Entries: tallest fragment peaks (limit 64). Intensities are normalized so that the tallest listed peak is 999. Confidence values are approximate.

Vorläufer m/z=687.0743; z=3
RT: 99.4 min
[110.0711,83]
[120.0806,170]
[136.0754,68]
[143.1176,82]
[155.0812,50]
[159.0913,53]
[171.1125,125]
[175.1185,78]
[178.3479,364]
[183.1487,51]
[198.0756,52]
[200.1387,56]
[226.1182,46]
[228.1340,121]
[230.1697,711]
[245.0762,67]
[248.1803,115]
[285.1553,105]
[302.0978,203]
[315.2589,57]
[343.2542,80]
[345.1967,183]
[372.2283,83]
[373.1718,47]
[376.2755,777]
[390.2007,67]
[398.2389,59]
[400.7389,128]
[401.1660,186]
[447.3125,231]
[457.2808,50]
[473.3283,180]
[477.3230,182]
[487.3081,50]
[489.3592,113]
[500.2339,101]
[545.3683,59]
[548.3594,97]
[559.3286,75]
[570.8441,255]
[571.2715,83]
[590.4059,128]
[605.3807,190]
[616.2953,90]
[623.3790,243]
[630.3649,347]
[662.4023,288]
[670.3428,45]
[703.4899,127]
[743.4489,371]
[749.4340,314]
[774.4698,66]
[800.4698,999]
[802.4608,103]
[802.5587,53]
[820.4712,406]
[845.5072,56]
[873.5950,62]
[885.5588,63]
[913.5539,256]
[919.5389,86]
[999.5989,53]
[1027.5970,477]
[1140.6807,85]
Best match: (+229.16)-N(+0.98)LTALGLNLVASGGTAK(+229.16)
Probability correct: 0.99
Chemical formula: C85[13C]8H161N21[15N]2O28
Calculated monoisotopic mass: 2058.2091 Da
Precursor error: -3.9 ppm
Protein's organism: Homo sapiens
Fragment matches:
  143.1176 int(LG-CO)
  171.1125 int(LG)
  200.1387 int(LN-CO)
  228.1340 int(LN)
  230.1697 intact tag
  285.1553 int(GLN)
  345.1967 b1
  376.2755 y1
  398.2389 int(LGLN)
  447.3125 y2
  548.3594 y3
  559.3286 b3
  605.3807 y4
  630.3649 b4
  662.4023 y5
  743.4489 b5
  749.4340 y6
  800.4698 b6
  802.4608 y7-H2O
  820.4712 y7
  885.5588 a7
  913.5539 b7
  919.5389 y8
  999.5989 a8
  1027.5970 b8
  1140.6807 b9

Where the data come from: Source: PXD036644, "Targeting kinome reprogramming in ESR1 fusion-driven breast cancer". Organisms in this study: Homo sapiens and Mus musculus. The study profiles proteome, phosphoproteome and enriched kinome of estrogen receptor-positive breast cancer patient-derived xenograft tumors, including ESR1 fusion-driven models, to find kinase reprogramming that could be targeted. Tumors were compared in multiplexed TMT experiments with deep fractionation and by targeted kinobead assays. The sample: material: patient-derived xenograft tumor; clinical group: ER-positive breast cancer; fraction: 05. Peptides were produced with trypsin as the protease. Acquisition: HCD on LTQ Orbitrap.